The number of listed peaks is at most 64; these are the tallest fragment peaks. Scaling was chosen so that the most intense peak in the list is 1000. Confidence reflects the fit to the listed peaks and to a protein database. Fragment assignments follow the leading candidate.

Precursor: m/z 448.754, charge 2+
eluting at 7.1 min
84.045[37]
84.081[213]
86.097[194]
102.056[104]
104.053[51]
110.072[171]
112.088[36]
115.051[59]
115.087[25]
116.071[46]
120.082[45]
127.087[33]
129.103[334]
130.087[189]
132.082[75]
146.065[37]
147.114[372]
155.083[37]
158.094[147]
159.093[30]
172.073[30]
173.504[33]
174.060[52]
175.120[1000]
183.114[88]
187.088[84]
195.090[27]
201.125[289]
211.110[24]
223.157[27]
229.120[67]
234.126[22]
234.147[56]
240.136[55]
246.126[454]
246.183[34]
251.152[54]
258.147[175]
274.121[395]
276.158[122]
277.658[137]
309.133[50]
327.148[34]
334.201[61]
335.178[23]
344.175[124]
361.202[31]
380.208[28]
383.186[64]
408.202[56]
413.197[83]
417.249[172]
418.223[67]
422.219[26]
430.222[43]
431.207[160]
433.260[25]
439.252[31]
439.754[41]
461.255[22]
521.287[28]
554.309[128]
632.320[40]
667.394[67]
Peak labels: immonium E-H2O = 84.045, immonium K-NH3 = 84.081, immonium L/I = 86.097, immonium E = 102.056, immonium H = 110.072, immonium R-NH3 = 112.088, y1-NH3 = 158.094, y1 = 175.120, y4²⁺ = 277.658, y3 = 417.249, p-H2O²⁺ = 439.754, y4 = 554.309
Ranking:
1. KVDHIER, probability 0.35
2. EVLHGNVK via the M+1 peak, probability 0.25
3. something else, probability 0.40
The fragments do not clearly separate these candidates.

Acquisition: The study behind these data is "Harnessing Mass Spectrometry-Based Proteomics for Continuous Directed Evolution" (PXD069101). Taxon: Saccharomyces cerevisiae. Freeze-dried yeast cells lysed in SDS buffer with heat and sonication, SP3 trypsin digestion; nanoflow C18 reversed-phase LC (26 min gradient) on Orbitrap Fusion, DDA, label-free (MaxQuant LFQ). Sample conditions: method: nano C18 LC, Orbitrap Fusion DDA, label-free. The enzyme used for digestion was trypsin. Precursors were fragmented using HCD.